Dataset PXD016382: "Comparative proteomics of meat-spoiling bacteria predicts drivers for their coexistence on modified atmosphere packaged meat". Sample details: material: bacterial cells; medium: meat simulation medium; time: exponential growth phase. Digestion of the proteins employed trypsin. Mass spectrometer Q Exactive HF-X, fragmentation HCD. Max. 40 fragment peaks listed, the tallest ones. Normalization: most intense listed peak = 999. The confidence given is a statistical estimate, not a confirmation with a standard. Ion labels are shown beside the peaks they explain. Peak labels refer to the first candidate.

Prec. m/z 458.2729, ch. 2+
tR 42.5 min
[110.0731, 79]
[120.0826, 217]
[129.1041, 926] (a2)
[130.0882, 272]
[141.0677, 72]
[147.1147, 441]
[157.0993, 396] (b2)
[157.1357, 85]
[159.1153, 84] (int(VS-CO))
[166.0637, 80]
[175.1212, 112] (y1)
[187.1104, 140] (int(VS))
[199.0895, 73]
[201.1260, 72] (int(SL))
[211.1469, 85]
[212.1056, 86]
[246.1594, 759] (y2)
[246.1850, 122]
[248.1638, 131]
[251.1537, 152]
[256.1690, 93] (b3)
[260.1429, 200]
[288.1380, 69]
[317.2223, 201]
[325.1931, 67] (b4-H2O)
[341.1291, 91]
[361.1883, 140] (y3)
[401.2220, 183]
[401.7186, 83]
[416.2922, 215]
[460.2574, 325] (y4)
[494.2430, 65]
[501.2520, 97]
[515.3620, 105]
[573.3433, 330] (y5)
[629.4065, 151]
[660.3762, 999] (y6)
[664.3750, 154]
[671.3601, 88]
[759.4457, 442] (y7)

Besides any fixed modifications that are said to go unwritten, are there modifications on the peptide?
No modification to report.

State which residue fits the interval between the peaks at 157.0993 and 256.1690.
The interval measures 99.0697 and matches valine (V), residue mass 99.0684.

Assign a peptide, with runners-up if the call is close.
GVVSLVDAR (0.99)

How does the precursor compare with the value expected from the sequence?
The error is +13.9 ppm relative to the theoretical m/z of 458.2665.